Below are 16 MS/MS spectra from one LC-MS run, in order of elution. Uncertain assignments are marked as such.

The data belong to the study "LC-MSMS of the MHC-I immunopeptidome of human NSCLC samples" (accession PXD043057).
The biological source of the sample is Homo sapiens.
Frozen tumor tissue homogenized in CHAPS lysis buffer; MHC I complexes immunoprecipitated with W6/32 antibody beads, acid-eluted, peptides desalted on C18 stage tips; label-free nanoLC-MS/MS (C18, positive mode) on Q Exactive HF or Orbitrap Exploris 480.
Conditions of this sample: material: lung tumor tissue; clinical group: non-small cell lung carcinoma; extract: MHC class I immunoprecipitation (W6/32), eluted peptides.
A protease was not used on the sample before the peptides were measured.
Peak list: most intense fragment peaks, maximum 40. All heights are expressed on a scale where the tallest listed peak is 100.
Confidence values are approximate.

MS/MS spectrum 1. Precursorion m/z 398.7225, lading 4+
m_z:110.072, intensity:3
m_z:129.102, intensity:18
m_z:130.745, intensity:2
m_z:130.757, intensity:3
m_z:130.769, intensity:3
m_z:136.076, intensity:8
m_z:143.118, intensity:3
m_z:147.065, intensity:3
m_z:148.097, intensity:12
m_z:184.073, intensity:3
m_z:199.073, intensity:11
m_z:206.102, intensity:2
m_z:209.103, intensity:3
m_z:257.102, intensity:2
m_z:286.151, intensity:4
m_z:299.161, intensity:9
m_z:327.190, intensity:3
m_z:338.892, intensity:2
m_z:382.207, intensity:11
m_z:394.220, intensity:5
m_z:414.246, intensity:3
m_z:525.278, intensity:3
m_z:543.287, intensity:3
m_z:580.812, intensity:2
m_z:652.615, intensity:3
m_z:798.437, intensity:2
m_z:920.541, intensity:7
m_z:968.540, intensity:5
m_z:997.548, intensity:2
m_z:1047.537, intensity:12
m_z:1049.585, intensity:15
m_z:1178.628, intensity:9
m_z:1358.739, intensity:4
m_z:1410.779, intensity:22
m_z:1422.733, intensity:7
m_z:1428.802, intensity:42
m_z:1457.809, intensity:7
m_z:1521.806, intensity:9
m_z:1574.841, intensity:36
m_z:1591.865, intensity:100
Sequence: REKEEQRGLRKY - high
Molecular formula: C67H114N24O21
Monoisotopic mass: 1590.8590 Da
Bond coverage: 4 of 11
Protein's organism: Homo sapiens
Annotation: 136.08 [immonium Y], 286.15 [b2], 394.22 [parent-H2O++++], 414.25 [b3], 525.28 [b4-H2O], 543.29 [b4], 580.81 [y9-H2O++], 920.54 [y7], 1049.59 [y8], 1178.63 [y9], 1591.87 [parent]

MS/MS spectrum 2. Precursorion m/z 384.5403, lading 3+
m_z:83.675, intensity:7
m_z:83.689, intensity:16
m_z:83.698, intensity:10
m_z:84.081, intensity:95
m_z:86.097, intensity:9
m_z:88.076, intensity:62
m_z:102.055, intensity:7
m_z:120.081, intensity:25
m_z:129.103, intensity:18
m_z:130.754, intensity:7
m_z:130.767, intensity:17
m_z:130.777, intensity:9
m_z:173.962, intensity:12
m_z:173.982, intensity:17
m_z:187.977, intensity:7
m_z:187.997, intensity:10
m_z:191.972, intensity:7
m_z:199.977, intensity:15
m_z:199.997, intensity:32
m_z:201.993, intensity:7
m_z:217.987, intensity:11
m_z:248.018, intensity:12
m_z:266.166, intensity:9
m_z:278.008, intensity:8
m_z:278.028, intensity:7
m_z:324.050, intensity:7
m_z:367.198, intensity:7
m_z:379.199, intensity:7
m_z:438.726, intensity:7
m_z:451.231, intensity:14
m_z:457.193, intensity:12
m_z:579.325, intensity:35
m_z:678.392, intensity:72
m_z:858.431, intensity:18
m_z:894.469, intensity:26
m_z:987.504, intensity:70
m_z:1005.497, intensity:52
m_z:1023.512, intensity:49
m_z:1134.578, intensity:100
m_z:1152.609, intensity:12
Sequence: KESEVKREF - very high
Molecular formula: C50H82N14O17
Monoisotopic mass: 1150.5982 Da
Bond coverage: 5 of 8
Protein's organism: Homo sapiens
Annotation: 84.08 [immonium K-NH3], 102.06 [immonium E], 120.08 [immonium F], 451.23 [y3], 457.19 [b4-NH3], 579.33 [y4], 678.39 [y5], 894.47 [y7], 1005.50 [y8-H2O], 1023.51 [y8]

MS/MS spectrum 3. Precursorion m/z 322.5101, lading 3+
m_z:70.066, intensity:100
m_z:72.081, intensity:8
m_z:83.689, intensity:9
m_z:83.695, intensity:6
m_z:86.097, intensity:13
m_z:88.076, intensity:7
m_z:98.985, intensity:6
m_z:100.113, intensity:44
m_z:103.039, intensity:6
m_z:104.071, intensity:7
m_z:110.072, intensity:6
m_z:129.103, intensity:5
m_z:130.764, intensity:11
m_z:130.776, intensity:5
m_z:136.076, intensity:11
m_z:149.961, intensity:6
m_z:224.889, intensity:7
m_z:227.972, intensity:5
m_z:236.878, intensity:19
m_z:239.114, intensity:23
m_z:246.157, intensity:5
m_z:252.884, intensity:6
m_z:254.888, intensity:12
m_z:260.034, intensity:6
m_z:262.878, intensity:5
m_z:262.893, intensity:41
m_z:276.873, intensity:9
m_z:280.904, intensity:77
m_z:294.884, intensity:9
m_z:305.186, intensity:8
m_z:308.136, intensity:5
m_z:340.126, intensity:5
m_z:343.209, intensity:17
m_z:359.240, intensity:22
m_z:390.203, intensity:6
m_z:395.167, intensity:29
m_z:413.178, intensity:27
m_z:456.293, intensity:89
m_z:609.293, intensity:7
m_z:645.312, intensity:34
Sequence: THSSPPARL - very high
Molecular formula: C41H68N14O13
Monoisotopic mass: 964.5090 Da
Bond coverage: 4 of 8
Annotation: 70.07 [immonium P], 86.10 [immonium L/I], 110.07 [immonium H], 239.11 [b2], 308.14 [b3-H2O], 359.24 [y3], 395.17 [b4-H2O], 413.18 [b4], 456.29 [y4]

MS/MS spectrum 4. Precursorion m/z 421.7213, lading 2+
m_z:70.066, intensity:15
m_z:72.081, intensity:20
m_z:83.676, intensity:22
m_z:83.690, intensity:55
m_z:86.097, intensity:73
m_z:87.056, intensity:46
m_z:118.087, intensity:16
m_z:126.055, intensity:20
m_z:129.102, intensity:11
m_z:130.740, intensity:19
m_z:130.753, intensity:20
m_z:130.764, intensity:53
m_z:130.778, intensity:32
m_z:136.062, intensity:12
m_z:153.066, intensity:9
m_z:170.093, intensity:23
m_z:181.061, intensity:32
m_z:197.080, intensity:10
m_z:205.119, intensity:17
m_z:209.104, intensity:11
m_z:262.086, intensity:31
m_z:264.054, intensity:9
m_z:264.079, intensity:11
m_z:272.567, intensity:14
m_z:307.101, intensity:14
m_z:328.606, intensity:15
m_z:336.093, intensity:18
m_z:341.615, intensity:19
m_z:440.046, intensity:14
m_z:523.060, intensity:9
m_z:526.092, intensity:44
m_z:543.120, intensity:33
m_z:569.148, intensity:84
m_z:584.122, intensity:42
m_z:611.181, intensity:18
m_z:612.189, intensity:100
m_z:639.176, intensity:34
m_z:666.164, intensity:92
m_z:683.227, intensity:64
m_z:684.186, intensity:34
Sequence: AHISGATSV - high
Molecular formula: C35H59N11O13
Monoisotopic mass: 841.4294 Da
Bond coverage: 3 of 8
Protein's organism: Homo sapiens
Annotation: 72.08 [immonium V], 86.10 [immonium L/I], 118.09 [y1], 205.12 [y2], 209.10 [b2]

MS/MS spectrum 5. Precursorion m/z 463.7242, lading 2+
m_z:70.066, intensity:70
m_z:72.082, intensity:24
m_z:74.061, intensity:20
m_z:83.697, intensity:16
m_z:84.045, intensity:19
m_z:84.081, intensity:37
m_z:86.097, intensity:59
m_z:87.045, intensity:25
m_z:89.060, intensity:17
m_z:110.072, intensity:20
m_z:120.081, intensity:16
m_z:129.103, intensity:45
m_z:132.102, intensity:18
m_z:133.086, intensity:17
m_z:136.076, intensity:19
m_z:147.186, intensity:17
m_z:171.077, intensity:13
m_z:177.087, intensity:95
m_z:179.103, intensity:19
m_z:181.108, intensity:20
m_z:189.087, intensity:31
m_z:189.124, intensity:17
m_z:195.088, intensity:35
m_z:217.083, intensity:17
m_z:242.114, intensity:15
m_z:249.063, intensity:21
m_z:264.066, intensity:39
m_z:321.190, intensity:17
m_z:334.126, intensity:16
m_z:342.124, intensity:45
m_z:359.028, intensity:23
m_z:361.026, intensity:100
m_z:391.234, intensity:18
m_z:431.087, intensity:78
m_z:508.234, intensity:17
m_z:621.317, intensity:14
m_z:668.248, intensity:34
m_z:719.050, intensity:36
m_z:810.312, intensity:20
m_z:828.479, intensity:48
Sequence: GHM[Oxidation]PPLTSA - moderate; else GHM[Oxidation]PEVAGL - very low
Another sequence also explains some of the peaks.
Annotation (first sequence): 70.07 [immonium P], 74.06 [immonium T], 86.10 [immonium L/I], 110.07 [immonium H], 177.09 [y2], 195.09 [b2], 342.12 [b3]

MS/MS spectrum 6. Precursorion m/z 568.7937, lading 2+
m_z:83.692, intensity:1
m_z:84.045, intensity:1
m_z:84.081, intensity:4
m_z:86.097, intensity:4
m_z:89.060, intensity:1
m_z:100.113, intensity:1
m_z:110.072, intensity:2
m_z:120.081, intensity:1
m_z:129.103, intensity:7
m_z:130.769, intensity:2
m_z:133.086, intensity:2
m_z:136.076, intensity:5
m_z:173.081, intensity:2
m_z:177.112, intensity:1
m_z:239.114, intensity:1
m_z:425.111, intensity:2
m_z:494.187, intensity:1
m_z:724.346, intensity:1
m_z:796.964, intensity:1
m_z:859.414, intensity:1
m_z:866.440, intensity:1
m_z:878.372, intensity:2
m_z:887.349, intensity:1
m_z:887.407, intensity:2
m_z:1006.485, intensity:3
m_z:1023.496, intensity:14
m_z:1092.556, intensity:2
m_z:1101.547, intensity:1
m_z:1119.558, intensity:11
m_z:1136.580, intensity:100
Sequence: NREARNYTL - low
Annotation: 84.05 [immonium E-H2O], 86.10 [immonium L/I], 136.08 [immonium Y], 724.35 [b6-NH3], 866.44 [y7], 887.41 [b7-NH3], 1136.58 [parent]

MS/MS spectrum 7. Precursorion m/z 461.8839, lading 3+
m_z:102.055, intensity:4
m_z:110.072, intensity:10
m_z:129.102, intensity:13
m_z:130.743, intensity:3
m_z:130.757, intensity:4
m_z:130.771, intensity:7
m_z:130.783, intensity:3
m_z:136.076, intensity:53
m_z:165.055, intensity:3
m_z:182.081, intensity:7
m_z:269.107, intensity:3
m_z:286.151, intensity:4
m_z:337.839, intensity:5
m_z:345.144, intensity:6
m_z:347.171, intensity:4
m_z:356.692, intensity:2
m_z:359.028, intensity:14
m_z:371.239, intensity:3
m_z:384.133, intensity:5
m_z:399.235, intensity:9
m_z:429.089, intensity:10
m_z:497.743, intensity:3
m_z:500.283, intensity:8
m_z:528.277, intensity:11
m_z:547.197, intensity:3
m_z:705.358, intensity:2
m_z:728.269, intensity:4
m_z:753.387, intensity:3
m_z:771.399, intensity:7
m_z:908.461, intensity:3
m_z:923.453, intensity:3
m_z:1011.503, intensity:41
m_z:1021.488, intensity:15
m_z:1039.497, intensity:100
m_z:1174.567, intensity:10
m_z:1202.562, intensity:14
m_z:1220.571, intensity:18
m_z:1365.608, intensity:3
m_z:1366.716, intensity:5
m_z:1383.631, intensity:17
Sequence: RELEKDMHYY - very high
Molecular formula: C61H90N16O19S
Monoisotopic mass: 1382.6289 Da
Bond coverage: 7 of 9
Annotation: 102.06 [immonium E], 110.07 [immonium H], 136.08 [immonium Y], 182.08 [y1], 269.11 [internal MH], 286.15 [b2], 345.14 [y2], 371.24 [a3], 384.13 [internal DMH], 399.24 [b3], 500.28 [a4], 528.28 [b4], 547.20 [internal DMHY], 728.27 [y5], 753.39 [b6-H2O], 771.40 [b6], 1011.50 [a8], 1021.49 [b8-H2O], 1039.50 [b8], 1174.57 [a9], 1202.56 [b9], 1383.63 [parent]

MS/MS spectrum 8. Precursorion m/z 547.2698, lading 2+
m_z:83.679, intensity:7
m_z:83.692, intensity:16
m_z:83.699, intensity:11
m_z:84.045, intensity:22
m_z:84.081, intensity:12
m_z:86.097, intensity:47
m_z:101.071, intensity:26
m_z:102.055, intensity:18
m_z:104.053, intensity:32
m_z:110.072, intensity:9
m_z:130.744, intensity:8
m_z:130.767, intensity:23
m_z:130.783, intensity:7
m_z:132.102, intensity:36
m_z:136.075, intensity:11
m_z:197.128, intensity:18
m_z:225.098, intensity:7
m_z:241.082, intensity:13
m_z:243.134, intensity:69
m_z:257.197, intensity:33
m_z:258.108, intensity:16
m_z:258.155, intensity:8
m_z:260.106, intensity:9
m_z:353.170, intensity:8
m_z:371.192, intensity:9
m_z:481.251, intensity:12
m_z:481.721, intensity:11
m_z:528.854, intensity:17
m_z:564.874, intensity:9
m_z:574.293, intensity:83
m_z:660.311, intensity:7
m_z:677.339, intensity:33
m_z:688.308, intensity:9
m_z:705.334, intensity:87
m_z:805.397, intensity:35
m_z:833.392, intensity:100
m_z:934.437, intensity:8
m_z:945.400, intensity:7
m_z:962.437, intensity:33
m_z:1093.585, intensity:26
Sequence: TRTSQMQEL - very high
Molecular formula: C43H76N14O17S
Monoisotopic mass: 1092.5234 Da
Bond coverage: 5 of 8
Protein's organism: Homo sapiens
Annotation: 84.05 [immonium E-H2O], 86.10 [immonium L/I], 101.07 [immonium Q], 102.06 [immonium E], 104.05 [immonium M], 132.10 [y1], 243.13 [y2-H2O], 258.11 [internal QE], 258.16 [b2], 260.11 [internal QM], 353.17 [b6++], 371.19 [y3-H2O], 481.72 [b8++], 574.29 [b5], 677.34 [a6], 688.31 [b6-NH3], 705.33 [b6], 805.40 [a7], 833.39 [b7], 934.44 [a8], 945.40 [b8-NH3], 962.44 [b8]

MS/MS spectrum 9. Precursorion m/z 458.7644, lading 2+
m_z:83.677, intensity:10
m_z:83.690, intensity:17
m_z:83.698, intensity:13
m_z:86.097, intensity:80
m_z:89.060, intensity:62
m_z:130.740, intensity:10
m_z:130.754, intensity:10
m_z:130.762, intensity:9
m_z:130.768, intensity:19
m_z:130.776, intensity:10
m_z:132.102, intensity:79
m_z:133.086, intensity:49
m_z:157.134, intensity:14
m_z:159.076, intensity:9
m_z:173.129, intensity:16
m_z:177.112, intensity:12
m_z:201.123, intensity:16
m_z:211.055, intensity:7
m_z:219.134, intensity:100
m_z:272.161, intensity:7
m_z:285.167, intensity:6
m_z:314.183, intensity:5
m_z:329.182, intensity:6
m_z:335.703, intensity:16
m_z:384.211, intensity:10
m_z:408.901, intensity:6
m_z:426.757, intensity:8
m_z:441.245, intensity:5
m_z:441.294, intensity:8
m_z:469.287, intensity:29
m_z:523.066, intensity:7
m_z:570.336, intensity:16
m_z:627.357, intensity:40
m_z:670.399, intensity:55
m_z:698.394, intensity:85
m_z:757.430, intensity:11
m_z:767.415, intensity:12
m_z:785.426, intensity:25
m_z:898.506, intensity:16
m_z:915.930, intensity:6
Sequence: QRAITGASL - very high
Molecular formula: C38H69N13O13
Monoisotopic mass: 915.5138 Da
Bond coverage: 6 of 8
Protein's organism: Homo sapiens
Annotation: 86.10 [immonium L/I], 132.10 [y1], 159.08 [internal TG], 201.12 [y2-H2O], 219.13 [y2], 272.16 [y3-H2O], 285.17 [b2], 314.18 [b6++], 329.18 [y4-H2O], 384.21 [b8-H2O++], 441.29 [a4], 469.29 [b4], 570.34 [b5], 627.36 [b6], 670.40 [a7], 698.39 [b7], 757.43 [a8], 767.42 [b8-H2O], 785.43 [b8]

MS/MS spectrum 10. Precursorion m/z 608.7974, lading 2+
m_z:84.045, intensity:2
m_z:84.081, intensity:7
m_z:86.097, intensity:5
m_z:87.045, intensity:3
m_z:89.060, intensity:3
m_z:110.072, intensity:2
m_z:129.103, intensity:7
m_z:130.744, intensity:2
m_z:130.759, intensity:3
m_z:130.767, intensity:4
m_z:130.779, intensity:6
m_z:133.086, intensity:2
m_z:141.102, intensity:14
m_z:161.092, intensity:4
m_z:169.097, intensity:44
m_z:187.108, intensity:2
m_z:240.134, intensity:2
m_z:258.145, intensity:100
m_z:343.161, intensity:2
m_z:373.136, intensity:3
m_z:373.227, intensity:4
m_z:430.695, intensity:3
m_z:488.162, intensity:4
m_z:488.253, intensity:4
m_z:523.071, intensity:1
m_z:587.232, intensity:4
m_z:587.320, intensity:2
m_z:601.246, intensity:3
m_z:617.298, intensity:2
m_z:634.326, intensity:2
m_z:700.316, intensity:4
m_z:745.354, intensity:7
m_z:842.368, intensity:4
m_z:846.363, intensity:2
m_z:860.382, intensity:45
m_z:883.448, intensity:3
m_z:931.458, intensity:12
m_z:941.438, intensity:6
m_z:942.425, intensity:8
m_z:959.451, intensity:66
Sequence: KMLDEQDVPAA - very high
Molecular formula: C51H85N13O19S
Monoisotopic mass: 1215.5805 Da
Bond coverage: 7 of 10
Protein's organism: Homo sapiens
Annotation: 84.05 [immonium E-H2O], 84.08 [immonium K-NH3], 86.10 [immonium L/I], 141.10 [internal PA-CO], 161.09 [y2], 169.10 [internal PA], 240.13 [y3-H2O], 258.15 [y3], 343.16 [internal QDV], 373.14 [internal DEQ], 373.23 [b3], 430.70 [b7++], 488.16 [internal DEQD], 488.25 [b4], 617.30 [b5], 745.35 [b6], 842.37 [b7-H2O], 860.38 [b7], 931.46 [a8], 941.44 [b8-H2O], 942.43 [b8-NH3], 959.45 [b8]

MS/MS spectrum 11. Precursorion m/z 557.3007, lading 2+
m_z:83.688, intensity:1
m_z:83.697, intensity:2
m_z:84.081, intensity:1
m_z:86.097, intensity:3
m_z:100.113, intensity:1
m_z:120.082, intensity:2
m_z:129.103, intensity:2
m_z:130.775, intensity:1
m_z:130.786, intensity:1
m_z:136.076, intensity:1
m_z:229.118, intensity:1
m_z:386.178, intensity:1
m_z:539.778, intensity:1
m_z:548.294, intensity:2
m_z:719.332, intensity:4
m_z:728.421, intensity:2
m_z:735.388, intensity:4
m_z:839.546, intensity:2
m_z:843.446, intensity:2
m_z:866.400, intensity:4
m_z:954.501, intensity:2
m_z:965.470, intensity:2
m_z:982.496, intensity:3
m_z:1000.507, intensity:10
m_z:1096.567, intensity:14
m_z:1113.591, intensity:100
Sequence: NRDGRHFVL - high
Molecular formula: C48H76N18O13
Monoisotopic mass: 1112.5839 Da
Bond coverage: 3 of 8
Protein's organism: Homo sapiens
Annotation: 86.10 [immonium L/I], 120.08 [immonium F], 386.18 [b3], 548.29 [parent-H2O++], 719.33 [b6-NH3], 728.42 [y6], 843.45 [y7], 866.40 [b7-NH3], 954.50 [a8], 965.47 [b8-NH3], 982.50 [b8], 1113.59 [parent]

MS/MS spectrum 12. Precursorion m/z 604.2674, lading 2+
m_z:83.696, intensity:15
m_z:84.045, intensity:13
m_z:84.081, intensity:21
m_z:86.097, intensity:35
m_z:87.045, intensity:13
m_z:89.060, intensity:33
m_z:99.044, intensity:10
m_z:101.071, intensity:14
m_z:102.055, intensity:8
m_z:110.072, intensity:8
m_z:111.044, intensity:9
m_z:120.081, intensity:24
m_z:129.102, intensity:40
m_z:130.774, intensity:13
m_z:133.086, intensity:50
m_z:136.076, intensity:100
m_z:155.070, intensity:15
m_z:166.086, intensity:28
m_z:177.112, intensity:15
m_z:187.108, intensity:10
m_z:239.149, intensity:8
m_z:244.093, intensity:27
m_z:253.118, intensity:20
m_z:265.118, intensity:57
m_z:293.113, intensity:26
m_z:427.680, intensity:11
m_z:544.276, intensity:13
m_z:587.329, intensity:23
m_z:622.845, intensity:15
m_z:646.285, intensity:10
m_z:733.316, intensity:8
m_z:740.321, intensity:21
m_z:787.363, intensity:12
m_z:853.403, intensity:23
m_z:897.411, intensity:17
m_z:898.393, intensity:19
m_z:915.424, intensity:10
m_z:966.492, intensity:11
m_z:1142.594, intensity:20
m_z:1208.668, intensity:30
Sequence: YEQDQKYSF - very high
Molecular formula: C55H74N12O19
Monoisotopic mass: 1206.5193 Da
Bond coverage: 5 of 8
Protein's organism: Homo sapiens
Annotation: 84.05 [immonium E-H2O], 84.08 [immonium K-NH3], 101.07 [immonium Q], 102.06 [immonium E], 120.08 [immonium F], 136.08 [immonium Y], 166.09 [y1], 253.12 [y2], 265.12 [a2], 293.11 [b2], 544.28 [y4], 787.36 [y6], 897.41 [y7-H2O], 898.39 [y7-NH3], 915.42 [y7]

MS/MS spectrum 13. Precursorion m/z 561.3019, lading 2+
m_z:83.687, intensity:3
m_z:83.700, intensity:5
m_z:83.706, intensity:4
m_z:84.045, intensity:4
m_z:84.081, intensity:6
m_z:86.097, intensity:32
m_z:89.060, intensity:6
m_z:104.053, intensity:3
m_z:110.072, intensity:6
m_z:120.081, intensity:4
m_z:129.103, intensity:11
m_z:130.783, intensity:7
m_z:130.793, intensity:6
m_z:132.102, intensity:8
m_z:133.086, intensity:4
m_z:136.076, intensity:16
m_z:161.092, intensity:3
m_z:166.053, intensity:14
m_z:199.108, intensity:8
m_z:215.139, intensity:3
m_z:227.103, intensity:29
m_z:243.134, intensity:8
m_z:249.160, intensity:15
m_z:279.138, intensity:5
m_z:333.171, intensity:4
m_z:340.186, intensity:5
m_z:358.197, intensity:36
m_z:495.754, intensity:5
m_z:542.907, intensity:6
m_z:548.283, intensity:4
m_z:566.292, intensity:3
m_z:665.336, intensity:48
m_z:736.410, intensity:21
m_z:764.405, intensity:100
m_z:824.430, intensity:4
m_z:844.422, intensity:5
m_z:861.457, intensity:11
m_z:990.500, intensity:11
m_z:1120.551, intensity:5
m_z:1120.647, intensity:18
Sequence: HRIEEVPEL - very high
Molecular formula: C49H80N14O16
Monoisotopic mass: 1120.5877 Da
Bond coverage: 4 of 8
Protein's organism: Homo sapiens
Annotation: 84.05 [immonium E-H2O], 86.10 [immonium L/I], 110.07 [immonium H], 132.10 [y1], 199.11 [internal PE-CO], 227.10 [internal PE], 243.13 [y2-H2O], 333.17 [b5++], 340.19 [y3-H2O], 358.20 [y3], 495.75 [b8++], 665.34 [b5], 736.41 [a6], 764.41 [b6], 861.46 [b7], 990.50 [b8]

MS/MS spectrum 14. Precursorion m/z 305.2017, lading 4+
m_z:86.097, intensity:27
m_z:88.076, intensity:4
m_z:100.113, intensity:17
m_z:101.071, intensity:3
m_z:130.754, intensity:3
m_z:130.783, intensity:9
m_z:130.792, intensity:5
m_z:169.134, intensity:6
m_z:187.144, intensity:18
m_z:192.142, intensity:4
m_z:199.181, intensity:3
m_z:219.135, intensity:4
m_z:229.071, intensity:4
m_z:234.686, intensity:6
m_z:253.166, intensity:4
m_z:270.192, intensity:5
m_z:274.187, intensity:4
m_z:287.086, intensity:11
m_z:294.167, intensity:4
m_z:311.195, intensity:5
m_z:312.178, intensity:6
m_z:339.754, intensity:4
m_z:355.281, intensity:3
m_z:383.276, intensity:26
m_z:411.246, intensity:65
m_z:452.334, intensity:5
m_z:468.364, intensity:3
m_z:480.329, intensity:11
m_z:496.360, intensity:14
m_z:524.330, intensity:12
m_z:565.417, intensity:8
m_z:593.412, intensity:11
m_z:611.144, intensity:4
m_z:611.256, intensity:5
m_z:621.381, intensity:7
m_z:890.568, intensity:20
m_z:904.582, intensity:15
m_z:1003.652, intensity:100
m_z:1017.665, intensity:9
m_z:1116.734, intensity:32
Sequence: TLIRIPLHRV - very high
Molecular formula: C56H100N18O12
Monoisotopic mass: 1216.7768 Da
Bond coverage: 7 of 9
Protein's organism: Homo sapiens
Annotation: 86.10 [immonium L/I], 187.14 [a2], 270.19 [internal IR], 274.19 [y2], 294.17 [internal HR], 311.20 [y5++], 383.28 [internal LIR], 411.25 [y3], 480.33 [internal IRIP], 496.36 [internal LIRI], 524.33 [y4], 621.38 [y5], 890.57 [y7], 1003.65 [y8], 1116.73 [y9]

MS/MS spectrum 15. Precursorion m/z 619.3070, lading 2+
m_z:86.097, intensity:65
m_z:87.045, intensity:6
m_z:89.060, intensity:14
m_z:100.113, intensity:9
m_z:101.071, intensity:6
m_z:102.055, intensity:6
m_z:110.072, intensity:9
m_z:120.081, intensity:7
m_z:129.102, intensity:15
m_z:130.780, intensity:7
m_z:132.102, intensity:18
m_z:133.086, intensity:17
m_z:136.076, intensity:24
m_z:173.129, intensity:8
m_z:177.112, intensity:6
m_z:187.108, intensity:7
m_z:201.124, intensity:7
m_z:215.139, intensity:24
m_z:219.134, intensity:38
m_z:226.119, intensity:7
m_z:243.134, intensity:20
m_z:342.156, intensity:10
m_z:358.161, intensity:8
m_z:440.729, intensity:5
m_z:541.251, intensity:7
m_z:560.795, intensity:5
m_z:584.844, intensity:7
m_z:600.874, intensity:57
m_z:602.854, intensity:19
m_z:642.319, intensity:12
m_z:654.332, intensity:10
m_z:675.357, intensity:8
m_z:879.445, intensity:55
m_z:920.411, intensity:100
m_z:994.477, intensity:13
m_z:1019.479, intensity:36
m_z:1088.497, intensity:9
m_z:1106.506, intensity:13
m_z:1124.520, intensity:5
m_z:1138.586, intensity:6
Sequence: ERIQDYDVSL - high
Molecular formula: C53H84N14O20
Monoisotopic mass: 1236.5986 Da
Bond coverage: 4 of 9
Protein's organism: Homo sapiens
Annotation: 86.10 [immonium L/I], 101.07 [immonium Q], 102.06 [a1], 132.10 [y1], 136.08 [immonium Y], 187.11 [internal VS], 201.12 [y2-H2O], 219.13 [y2], 642.32 [b5], 920.41 [b7], 1019.48 [b8], 1088.50 [b9-H2O], 1106.51 [b9]
Apparently also in the isolation window: IEDPQIQAHW (2+, m/z 618.80): 243.13 [b2], 342.16 [y2], 358.16 [b3], 541.25 [y4], 654.33 [y5], 879.45 [y7], 994.48 [y8]

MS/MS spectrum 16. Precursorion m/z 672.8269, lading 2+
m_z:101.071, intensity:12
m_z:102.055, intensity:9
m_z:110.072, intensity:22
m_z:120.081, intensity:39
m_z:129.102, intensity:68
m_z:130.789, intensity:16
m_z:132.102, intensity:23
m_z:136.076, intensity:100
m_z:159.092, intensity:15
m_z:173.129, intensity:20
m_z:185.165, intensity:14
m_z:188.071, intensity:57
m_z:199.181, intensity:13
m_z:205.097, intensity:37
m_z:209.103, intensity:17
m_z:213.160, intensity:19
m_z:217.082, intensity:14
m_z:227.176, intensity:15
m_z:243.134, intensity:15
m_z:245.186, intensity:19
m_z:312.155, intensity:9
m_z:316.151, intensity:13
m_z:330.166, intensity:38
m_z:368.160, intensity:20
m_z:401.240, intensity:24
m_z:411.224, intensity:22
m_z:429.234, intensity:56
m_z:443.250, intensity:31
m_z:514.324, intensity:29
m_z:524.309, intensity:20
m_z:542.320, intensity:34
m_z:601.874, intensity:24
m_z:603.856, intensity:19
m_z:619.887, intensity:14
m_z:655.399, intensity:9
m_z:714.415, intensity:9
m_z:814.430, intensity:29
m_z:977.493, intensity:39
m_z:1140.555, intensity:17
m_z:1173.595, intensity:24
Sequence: KELTDVQYYW - high
Molecular formula: C64H89N13O19
Monoisotopic mass: 1343.6398 Da
Bond coverage: 3 of 9
Protein's organism: Homo sapiens
Annotation: 101.07 [immonium Q], 102.06 [immonium E], 136.08 [immonium Y], 159.09 [immonium W], 205.10 [y1], 312.16 [internal LTD-H2O], 316.15 [internal TDV], 330.17 [internal LTD], 368.16 [y2], 429.23 [internal LTDV], 814.43 [b7], 977.49 [b8], 1140.56 [b9]